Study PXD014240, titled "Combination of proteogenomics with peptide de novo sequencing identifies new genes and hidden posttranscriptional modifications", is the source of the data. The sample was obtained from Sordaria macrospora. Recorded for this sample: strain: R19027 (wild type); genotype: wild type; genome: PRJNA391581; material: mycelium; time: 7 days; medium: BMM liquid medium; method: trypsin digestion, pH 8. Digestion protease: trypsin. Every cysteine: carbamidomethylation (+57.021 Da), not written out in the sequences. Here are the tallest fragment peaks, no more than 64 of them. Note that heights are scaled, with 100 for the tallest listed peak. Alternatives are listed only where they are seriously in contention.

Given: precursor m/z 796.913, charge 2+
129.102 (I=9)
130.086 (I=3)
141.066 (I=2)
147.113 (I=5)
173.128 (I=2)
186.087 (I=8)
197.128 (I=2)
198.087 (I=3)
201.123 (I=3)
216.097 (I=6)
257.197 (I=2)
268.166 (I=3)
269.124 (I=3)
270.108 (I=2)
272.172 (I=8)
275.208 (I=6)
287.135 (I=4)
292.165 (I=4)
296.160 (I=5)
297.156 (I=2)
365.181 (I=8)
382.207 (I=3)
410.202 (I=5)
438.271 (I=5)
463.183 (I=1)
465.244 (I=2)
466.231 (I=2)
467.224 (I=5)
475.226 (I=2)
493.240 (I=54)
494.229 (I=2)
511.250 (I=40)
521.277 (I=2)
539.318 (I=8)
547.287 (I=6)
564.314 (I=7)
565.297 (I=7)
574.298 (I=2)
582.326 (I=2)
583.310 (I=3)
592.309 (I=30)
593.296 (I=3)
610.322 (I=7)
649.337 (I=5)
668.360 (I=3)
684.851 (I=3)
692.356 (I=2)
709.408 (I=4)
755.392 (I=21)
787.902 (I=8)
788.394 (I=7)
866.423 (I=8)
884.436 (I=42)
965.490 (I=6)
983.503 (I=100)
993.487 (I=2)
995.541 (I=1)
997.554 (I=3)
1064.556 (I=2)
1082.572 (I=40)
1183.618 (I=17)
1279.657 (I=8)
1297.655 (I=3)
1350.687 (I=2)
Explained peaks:
147.11 y1 +K
275.21 y2 +K
438.27 y3 +Y
539.32 y4 +T
668.36 y5 +E
755.39 y6 +S
884.44 y7 +E
983.50 y8 +V
1082.57 y9 +V
1183.62 y10 +T
592.31 y10^2
1297.66 y11 +N
649.34 y11^2
684.85 y12^2 +A
296.16 b3 +[-18.0106]-ELA
410.20 b4 +N
511.25 b5 +T
610.32 b6 +V
129.10 y1-H2O
130.09 y1-NH3
257.20 y2-H2O
866.42 y7-H2O
965.49 y8-H2O
1064.56 y9-H2O
583.31 y10-H2O^2
1279.66 y11-H2O
1350.69 y12-H2O
493.24 b5-H2O
593.30 b6-NH3
692.36 b7-NH3
197.13 a2
268.17 a3
382.21 a4
582.33 a6
787.90 p-H2O^2
788.39 p-NH3^2
173.13 internal TV-CO
186.09 internal AN
198.09 internal NT-H2O
201.12 internal TV
216.10 internal NT
269.12 internal ANT-H2O
287.14 internal ANT
292.17 internal YK
Rank 1: [-18.0106]-ELANTVVESETYKK
Match confidence: 0.75
Other possibilities: something unlisted 0.25